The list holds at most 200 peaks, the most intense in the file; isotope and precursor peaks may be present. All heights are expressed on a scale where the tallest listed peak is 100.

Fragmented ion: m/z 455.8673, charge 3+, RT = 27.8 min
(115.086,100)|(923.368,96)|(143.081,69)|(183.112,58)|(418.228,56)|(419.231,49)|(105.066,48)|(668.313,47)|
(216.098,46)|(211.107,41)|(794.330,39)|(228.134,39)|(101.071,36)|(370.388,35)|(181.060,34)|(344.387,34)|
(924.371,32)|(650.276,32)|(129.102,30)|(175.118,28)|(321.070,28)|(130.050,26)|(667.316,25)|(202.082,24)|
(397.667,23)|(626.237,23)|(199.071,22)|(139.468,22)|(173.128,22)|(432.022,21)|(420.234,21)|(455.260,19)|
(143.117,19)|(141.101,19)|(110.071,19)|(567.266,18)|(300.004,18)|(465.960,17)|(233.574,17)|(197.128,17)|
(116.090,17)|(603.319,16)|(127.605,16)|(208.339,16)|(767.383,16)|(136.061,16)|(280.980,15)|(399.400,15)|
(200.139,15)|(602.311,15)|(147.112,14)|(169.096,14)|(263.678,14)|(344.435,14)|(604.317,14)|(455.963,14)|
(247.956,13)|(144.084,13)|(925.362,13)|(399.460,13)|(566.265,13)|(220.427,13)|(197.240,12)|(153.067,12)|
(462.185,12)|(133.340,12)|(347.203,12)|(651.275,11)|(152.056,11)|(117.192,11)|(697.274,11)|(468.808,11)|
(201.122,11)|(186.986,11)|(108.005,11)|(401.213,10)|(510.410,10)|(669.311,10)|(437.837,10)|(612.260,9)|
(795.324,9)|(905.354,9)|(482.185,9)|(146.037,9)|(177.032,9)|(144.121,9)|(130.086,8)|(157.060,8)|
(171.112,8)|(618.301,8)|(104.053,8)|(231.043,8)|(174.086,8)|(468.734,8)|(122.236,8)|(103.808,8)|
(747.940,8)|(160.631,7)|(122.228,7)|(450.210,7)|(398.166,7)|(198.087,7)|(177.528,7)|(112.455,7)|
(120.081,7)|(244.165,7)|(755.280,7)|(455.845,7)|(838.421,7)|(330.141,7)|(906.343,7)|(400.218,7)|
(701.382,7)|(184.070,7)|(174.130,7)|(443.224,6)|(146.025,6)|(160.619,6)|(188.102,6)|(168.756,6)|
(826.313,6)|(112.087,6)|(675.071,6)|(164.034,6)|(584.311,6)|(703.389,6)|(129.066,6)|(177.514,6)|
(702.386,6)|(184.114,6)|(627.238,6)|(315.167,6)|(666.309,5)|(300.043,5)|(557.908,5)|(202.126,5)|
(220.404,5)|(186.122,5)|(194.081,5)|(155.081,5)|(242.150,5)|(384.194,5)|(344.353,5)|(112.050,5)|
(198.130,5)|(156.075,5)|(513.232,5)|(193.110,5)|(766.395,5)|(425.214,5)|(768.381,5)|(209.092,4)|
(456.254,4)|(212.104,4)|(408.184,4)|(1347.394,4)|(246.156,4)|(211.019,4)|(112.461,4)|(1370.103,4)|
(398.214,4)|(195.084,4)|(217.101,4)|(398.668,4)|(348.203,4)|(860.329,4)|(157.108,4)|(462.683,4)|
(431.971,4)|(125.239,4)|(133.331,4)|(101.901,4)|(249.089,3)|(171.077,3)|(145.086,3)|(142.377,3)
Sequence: LNSQPAC(+305.07)TAR
Match probability: 0.40
Fragment ions:
175.118: y_1
246.156: y_2
347.203: y_3
755.280: y_4
826.313: y_5
923.368: y_6
462.185: y_6 2+
228.134: b_2
315.167: b_3
443.224: b_4
157.108: y_1-H2O
905.354: y_6-H2O
906.343: y_6-NH3
211.107: b_2-NH3
425.214: b_4-H2O
200.139: a_2
101.071: Q immonium
112.087: R-NH3 immonium
348.203: y_3 isotope
462.683: y_6 2+ isotope
924.371: y_6 isotope

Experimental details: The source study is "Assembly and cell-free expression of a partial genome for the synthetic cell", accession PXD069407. A multicistronic plasmid carrying several genes relevant to a synthetic cell, forming a partial minimal genome, was expressed in the recombinant PURE cell-free system. Conditions of this sample: material: cell-free expression reaction (PURE system); time: 16 h at 37 °C; extract: tryptic digest. Protease: trypsin. Measured on Q Exactive.